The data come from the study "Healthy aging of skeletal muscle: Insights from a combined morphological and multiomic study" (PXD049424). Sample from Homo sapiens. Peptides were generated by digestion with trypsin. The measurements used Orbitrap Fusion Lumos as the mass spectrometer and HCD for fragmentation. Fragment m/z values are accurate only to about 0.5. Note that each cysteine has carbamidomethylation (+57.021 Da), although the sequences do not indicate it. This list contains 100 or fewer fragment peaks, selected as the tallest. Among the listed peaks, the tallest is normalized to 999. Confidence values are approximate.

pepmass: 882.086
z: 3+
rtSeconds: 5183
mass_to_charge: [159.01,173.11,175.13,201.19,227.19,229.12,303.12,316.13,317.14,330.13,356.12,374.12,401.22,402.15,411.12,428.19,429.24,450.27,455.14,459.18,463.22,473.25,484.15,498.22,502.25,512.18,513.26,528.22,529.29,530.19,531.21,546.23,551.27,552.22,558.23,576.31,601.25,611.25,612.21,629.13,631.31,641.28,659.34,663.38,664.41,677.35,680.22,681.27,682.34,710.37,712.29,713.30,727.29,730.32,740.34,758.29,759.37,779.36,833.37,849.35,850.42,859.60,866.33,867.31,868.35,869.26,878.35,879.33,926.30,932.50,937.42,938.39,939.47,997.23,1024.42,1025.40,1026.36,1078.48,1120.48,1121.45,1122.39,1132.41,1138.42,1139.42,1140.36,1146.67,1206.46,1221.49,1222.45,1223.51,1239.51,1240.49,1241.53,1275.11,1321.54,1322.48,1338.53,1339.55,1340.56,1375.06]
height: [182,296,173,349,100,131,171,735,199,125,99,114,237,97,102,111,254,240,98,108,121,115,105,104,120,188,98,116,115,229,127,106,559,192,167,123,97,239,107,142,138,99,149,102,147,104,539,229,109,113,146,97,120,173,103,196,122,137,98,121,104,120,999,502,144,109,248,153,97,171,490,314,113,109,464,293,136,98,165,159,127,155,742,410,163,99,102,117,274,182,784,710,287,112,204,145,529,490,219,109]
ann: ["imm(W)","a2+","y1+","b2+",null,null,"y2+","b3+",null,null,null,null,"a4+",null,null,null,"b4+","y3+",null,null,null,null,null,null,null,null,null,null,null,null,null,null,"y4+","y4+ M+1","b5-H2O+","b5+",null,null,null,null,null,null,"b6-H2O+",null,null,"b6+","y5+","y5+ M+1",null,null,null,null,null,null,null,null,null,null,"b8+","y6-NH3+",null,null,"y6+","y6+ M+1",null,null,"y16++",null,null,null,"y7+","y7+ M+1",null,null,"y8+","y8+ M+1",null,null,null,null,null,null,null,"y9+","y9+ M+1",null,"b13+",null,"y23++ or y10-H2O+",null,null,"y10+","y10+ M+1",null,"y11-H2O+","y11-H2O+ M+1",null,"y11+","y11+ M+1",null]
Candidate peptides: {"SLDIFTVGGSGDGVVTN[+0.9840]SAWETFQR": 0.75}
Precursor neutral mass: 2643.236 Da